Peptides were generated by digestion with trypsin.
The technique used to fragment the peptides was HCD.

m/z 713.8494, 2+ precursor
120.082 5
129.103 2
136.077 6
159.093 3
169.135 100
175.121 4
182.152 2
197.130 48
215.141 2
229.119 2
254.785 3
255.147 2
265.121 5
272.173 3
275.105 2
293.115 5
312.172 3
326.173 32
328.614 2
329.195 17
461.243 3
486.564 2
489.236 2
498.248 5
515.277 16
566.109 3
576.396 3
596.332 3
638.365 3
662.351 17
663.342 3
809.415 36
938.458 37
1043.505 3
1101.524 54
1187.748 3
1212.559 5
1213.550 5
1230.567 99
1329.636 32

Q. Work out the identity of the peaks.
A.
mz,ion
175.121,y1 +R
272.173,y2 +P
329.195,y3 +G
515.277,y4 +W
662.351,y5 +F
809.415,y6 +F
938.458,y7 +E
1101.524,y8 +Y
1230.567,y9 +E
1329.636,y10 +V
197.130,b2 +PV
326.173,b3 +E
489.236,b4 +Y
255.147,y2-17
312.172,y3-17
498.248,y4-17
1212.559,y9-18
1213.550,y9-17
169.135,a2
461.243,a4
229.119,int VE
265.121,int EY-28
275.105,int EY-18
293.115,int EY
120.082,immonium F
136.077,immonium Y
159.093,immonium W

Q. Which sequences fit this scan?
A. PVEYEFFWGPR - 0.99

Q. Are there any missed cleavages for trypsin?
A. None.

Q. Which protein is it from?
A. Melanoma-associated antigen E1 (MAGEE1, Q9HCI5), residues 648 to 658 (other genes whose proteins hold it: 1).

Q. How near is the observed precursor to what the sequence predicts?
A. The calculated value is m/z 713.8431, and the resulting error is +8.8 ppm.